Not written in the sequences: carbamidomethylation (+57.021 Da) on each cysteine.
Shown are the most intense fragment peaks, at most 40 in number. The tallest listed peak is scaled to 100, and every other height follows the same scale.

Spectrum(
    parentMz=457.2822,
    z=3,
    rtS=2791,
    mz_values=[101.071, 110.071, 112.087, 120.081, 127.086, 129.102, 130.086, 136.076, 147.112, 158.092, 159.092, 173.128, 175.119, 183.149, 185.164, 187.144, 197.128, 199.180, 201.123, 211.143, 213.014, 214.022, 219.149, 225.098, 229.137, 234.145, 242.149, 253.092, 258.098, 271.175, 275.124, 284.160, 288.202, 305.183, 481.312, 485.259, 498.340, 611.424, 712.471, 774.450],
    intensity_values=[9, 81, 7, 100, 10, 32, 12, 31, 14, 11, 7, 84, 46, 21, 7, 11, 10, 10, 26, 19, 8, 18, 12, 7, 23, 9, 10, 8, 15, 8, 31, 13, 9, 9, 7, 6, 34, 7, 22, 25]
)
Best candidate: HHPILLQLLASK
Estimated confidence: good, 90%
Modifications: none; Formula: C64H108N18O15; Calculated monoisotopic mass: 1368.8242 Da; Precursor error: +0.4 ppm; Share of listed intensity explained: 28%; Cleavages seen: 5 of 11; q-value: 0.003; Observed mass: 1368.825 Da
Fragment assignments:
immonium Q	101.07
immonium H	110.07
y1-H2O	129.10
y1-NH3	130.09
y1	147.11
y4-NH3^2+	201.12
y2	234.15
b2	275.12
y3	305.18
b4	485.26

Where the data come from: The sample was digested using trypsin. Fragmentation was carried out by HCD.